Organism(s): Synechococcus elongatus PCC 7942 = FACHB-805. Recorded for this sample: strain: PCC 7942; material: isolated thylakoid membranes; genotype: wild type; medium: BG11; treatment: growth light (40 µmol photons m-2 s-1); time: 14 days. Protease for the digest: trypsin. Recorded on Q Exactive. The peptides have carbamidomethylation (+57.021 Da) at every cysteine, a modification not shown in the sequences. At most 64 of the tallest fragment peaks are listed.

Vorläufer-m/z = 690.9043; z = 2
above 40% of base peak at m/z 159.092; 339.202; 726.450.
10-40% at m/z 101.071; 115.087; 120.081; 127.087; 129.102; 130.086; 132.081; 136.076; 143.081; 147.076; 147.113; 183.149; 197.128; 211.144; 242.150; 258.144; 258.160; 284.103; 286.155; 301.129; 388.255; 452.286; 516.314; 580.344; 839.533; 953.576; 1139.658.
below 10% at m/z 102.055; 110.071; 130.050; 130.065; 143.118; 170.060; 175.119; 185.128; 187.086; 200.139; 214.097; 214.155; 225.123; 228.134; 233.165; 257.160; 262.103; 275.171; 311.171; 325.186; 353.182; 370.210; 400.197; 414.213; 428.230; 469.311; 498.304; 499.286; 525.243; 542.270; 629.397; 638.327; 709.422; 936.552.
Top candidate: AAVWNLPLQLQK - high
Mods: none; Elemental formula: C65H105N17O16; Precursor mass error: +1.1 ppm; Intensity explained: 78%; Cleavages seen: 10 of 11; From protein: Methylase involved in ubiquinone/menaquinone biosynthesis-like (Synpcc7942_0046, Q31S91); Species: Synechococcus elongatus; Measured neutral mass: 1379.794 Da
Fragment matches: immonium Q = 101.071, a2 = 115.087, y1-H2O = 129.102, y1-NH3 = 130.086, b2 = 143.081, y1 = 147.113, immonium W = 159.092, int(LP-CO) = 183.149, int(NL-CO) = 200.139, int(LP) = 211.144, a3 = 214.155, int(NL) = 228.134, b3 = 242.150, y2-H2O = 257.160, y2-NH3 = 258.144, int(VW-CO) = 258.160, y2 = 275.171, int(VW) = 286.155, int(WN) = 301.129, int(NLP) = 325.186, int(PLQ) = 339.202, int(QLQ) = 370.210, y3 = 388.255, int(VWN) = 400.197, int(WNL) = 414.213, b4 = 428.230, int(LPLQ) = 452.286, y4-H2O = 498.304, y4-NH3 = 499.286, y4 = 516.314, b5-NH3 = 525.243, b5 = 542.270, int(PLQLQ) = 580.344, y5 = 629.397, b6-NH3 = 638.327, y6-NH3 = 709.422, y6 = 726.450, y7 = 839.533, y8-NH3 = 936.552, y8 = 953.576, y9 = 1139.658